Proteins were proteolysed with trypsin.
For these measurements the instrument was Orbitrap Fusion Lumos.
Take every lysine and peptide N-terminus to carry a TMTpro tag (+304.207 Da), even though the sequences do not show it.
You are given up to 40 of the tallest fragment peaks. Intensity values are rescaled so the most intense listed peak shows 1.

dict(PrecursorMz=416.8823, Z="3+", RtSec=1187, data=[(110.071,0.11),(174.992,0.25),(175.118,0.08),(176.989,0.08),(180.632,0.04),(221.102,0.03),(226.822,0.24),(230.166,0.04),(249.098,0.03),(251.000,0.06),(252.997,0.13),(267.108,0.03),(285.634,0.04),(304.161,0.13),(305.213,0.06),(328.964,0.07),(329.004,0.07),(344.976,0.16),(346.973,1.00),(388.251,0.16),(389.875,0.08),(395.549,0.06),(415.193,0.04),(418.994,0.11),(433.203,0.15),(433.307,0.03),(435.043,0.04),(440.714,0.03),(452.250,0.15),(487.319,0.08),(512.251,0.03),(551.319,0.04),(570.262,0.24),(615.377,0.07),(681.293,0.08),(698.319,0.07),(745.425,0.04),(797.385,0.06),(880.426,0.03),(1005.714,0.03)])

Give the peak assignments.
175.118 -> y1 | 304.161 -> y2 | 433.203 -> y3 | 570.262 -> y4 | 285.634 -> y4++ | 698.319 -> y5 | 797.385 -> y6 | 452.250 -> b1 | 551.319 -> b2 | 415.193 -> y3-H2O | 681.293 -> y5-NH3 | 487.319 -> b2-CH4SO | 615.377 -> b3-CH4SO | 395.549 -> precursor-CH4SO+++ | 110.071 -> immonium H | 305.213 -> whole tag

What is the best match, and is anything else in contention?
M(ox)VQHEER
Confidence in the match: 99%

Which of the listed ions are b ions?
b1 and b2.

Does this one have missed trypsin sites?
There are none.

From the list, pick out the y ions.
y1, y2, y3, y4, y5 and y6.